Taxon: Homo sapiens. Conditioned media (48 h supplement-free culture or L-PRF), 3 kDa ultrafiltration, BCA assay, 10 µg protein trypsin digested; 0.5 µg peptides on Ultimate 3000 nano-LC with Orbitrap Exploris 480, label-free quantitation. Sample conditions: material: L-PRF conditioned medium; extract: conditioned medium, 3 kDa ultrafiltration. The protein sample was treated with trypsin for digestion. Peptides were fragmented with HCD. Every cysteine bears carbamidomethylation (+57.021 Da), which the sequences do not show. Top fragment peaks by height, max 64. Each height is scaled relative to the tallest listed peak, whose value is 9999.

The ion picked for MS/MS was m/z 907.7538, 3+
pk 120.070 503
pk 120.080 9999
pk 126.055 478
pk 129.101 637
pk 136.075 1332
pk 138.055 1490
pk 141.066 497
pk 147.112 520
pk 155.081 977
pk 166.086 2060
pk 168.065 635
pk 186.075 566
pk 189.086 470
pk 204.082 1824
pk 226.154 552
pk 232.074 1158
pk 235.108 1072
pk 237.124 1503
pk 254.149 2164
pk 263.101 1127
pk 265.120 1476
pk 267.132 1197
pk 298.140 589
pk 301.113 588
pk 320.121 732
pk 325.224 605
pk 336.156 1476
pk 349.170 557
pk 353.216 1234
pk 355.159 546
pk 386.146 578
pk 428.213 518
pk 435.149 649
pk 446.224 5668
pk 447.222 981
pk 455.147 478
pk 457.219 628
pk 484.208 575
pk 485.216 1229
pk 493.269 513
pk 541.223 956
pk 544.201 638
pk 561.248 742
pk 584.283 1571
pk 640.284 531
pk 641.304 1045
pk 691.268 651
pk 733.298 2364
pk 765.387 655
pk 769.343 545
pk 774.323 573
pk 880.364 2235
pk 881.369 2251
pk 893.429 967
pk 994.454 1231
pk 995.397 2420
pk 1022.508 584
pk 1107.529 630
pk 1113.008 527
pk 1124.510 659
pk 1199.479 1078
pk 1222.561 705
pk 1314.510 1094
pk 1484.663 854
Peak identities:
* 166.09 = y(1) +F
* 267.13 = y(2) +T
* 881.37 = y(7)
* 994.45 = y(8) +I
* 1107.53 = y(9) +I
* 1222.56 = y(10) +D
* 1484.66 = y(12) +DF
* 232.07 = b(2) +CA
* 386.15 = b(4) +PG
* 485.22 = b(5) +V
* 584.28 = b(6) +V
* 641.30 = b(7) +G
* 1124.51 = b(12)
* 204.08 = a(2)
* 457.22 = a(5)
* 254.15 = int. PGV
* 298.14 = int. PAE
* 353.22 = int. PGVV
* 355.16 = int. GPAE
* 120.08 = imm(F)
Best match: CAPGVVGPAEADIDFDIIRNDNDTF
Assignment confidence: 99%
Mods: only the fixed ones; Chemical formula: C117H177N31O42S; Theoretical neutral mass: 2720.2388 Da; Precursor error: +0.3 ppm; Explained intensity: 42%; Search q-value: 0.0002; Protein match: Filamin-A (FLNA, P21333); Residues: 810-834; Neutral mass: 2720.240 Da; Peptide ends: one end was not made by the enzyme; Residues the ladder does not order: C1-A2, P3-G4, P8-D12, D14-F15, R19-D23